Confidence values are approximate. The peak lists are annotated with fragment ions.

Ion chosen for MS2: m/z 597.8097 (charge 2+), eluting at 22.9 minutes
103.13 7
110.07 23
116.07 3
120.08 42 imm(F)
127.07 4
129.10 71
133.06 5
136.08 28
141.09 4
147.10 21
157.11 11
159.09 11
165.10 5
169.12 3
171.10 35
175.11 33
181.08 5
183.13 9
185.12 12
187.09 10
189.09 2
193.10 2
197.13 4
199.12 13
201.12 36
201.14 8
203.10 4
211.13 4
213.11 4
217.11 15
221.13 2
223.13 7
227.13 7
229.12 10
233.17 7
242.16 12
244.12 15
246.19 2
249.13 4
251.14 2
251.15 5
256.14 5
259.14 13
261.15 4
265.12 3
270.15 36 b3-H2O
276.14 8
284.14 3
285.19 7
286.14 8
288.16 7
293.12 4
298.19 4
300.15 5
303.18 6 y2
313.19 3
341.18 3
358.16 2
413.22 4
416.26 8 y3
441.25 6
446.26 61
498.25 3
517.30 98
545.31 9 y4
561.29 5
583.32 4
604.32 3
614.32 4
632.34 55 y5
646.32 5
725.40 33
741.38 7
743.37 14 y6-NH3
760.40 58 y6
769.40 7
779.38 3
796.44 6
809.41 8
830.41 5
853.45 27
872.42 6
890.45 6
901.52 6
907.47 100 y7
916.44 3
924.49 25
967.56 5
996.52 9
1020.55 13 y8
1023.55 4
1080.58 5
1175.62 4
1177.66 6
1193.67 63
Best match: SSIFQSEIQR
Match confidence: near certain, 99%
PTMs: none
Explained intensity: 26%
Bond coverage: 7 of 9

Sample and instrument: Enzymatic digestion was performed using trypsin.